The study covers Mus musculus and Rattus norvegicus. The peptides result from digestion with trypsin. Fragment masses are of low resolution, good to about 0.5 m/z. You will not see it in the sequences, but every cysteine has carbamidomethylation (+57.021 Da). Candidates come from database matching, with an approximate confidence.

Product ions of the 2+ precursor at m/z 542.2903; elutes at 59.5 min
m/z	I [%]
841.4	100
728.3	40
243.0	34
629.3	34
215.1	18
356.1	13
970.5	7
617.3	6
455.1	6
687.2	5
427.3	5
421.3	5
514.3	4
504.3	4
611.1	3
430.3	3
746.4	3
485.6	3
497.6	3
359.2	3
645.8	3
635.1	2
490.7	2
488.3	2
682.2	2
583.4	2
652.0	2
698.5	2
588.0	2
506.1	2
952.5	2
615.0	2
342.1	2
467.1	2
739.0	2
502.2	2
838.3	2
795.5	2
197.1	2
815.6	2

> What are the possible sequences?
{"LELVS[Formyl]YFGK": "90%"}

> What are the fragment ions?
215.1  a2
243.0  b2
356.1  b3
421.3  y7++
427.3  a4
514.3  y4
629.3  y5
728.3  y6
841.4  y7
970.5  y8

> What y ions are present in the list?
y4, y5, y6, y7 and y8.

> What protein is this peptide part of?
2',3'-cyclic-nucleotide 3'-phosphodiesterase (Cnp, P16330, Mus musculus), residues 235 to 243.

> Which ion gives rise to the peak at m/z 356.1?
Assignment for m/z 356.1: b3, i.e. the first 3 residues (LEL), charge 1+.

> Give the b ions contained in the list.
b2 and b3.